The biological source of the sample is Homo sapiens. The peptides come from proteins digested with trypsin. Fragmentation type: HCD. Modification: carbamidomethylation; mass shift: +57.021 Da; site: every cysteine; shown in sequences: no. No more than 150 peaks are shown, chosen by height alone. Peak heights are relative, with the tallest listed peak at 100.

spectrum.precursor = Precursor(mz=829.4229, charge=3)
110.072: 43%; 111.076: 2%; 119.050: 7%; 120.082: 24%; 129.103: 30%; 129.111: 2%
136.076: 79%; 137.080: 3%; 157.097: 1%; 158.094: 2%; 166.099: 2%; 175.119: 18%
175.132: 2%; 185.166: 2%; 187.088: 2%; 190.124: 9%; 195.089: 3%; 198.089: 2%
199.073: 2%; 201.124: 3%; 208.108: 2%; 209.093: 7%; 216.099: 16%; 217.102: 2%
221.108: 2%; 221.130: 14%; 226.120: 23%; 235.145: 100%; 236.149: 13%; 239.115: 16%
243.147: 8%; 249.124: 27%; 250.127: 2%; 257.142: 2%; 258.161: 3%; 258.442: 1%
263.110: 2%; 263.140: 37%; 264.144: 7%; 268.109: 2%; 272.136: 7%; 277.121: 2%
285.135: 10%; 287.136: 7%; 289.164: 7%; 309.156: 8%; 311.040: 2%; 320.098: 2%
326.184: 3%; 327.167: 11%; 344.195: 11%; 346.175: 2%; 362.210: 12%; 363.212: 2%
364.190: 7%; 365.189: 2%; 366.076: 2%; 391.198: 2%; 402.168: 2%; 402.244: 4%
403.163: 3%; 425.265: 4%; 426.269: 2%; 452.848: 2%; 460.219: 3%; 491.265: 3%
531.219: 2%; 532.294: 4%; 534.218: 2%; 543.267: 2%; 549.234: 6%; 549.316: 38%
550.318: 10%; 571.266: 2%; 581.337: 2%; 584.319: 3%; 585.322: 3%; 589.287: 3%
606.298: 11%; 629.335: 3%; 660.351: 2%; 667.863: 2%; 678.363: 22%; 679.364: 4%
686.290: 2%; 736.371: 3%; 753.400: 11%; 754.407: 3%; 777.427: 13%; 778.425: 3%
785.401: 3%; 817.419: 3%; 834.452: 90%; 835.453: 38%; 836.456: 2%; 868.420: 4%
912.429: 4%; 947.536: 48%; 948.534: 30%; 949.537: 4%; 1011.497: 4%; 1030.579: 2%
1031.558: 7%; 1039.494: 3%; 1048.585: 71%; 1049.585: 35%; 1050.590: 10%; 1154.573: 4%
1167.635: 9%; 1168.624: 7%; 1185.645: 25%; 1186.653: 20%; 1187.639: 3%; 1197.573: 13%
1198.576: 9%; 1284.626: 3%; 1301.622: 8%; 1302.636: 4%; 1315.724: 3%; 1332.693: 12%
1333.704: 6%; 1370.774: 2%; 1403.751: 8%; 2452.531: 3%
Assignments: y1 = 175.119, y2 = 289.164, y3 = 402.244, y4 = 549.316, y5 = 678.363, y6 = 777.427, y7 = 834.452, y8 = 947.536, y9 = 1048.585, y10 = 1185.645, y11 = 1332.693, y12 = 1403.751, b2 = 263.140, b3 = 364.190, b6 = 753.400, b7 = 868.420, b10 = 1154.573, b11 = 1301.622, y1-NH3 = 158.094, y2-NH3 = 272.136, y4-NH3 = 532.294, y5-H2O = 660.351, y7-NH3 = 817.419, y9-H2O = 1030.579, y9-NH3 = 1031.558, y10-H2O = 1167.635, y10-H2O²⁺ = 584.319, b3-H2O = 346.175, b4-H2O = 460.219, b6-NH3 = 736.371, a2 = 235.145, GV-CO internal = 129.103, GV internal = 157.097, TN-H2O internal = 198.089, VT internal = 201.124, TN internal = 216.099, HT internal = 239.115, NK internal = 243.147, EF-CO internal = 249.124, FH-CO internal = 257.142, EF internal = 277.121, FH internal = 285.135, SQA internal = 287.136, TNK-H2O internal = 326.184, TNK internal = 344.195, KFD internal = 391.198, TNKF internal = 491.265, imm H = 110.072, imm F = 120.082, imm Y = 136.076, imm H M+1 = 111.076, imm Y M+1 = 137.080, TN internal M+1 = 217.102, a2 M+1 = 236.149, EF-CO internal M+1 = 250.127, b2 M+1 = 264.144, y4 M+1 = 550.318, y5 M+1 = 679.364, b6 M+1 = 754.407, y6 M+1 = 778.425, y7 M+1 = 835.453, y7 M+2 = 836.456, y8 M+1 = 948.534, y8 M+2 = 949.537, y9 M+1 = 1049.585, y9 M+2 = 1050.590, y10 M+1 = 1186.653, b11 M+1 = 1302.636, y11 M+1 = 1333.704
Sequence: YVTNKFDSQAFHTIGVEFLNR
Assignment confidence: firm
Modifications: none
Formula: C114H168N30O33
Error: +3.2 ppm
From protein: Ras-related protein Rab-9B (RAB9B, Q9NP90)
Residues: 27-47
Taxon: Homo sapiens
Measured neutral mass: 2485.247 Da
Order not fixed by the main ion series: Y1-V2, N4-F6, S8-Q9